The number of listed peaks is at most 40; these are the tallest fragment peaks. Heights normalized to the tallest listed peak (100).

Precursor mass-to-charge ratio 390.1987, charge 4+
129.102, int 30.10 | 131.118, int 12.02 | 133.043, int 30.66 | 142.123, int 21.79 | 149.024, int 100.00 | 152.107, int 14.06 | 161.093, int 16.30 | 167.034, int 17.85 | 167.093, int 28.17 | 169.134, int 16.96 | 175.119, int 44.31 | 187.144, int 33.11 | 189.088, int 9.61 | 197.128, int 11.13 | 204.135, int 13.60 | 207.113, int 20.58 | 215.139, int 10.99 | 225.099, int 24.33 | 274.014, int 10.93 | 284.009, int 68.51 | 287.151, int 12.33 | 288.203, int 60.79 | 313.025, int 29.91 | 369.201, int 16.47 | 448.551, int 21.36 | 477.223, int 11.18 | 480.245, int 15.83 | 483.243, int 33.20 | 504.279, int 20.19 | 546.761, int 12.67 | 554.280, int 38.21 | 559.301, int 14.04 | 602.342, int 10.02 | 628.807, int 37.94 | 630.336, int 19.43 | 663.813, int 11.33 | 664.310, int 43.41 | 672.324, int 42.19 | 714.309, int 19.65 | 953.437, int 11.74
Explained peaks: 175.119: y1; 369.201: y2; 483.243: y3; 554.280: y4; 714.309: y5; 953.437: y8; 477.223: y8^2; 628.807: y10^2; 672.324: y11^2; 448.551: y11^3; 215.139: b2; 546.761: y9-NH3^2; 663.813: y11-NH3^2; 197.128: b2-H2O; 187.144: a2; 133.043: C(cam) immonium
Possible sequences:
* LTSFRPAAC(cam)ANH(cam)R 0.90
Chemical formula: C65H104N24O19S | Monoisotopic mass: 1556.7630 Da | Matched intensity: 38% | Backbone bonds with an ion: 8 of 12 | Protein: Beta-crystallin A4 (CRYBA4, P53673) | Order not fixed by the main ion series: L1-T2, F4-R5, P6-A8

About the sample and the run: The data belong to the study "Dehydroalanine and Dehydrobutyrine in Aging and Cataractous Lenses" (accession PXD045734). Species sampled: Homo sapiens. Sample conditions: material: lens fiber cells; extract: urea-insoluble fraction; lens region: cortex. The protease used was trypsin. MS2 spectra: HCD, acquired on Q Exactive.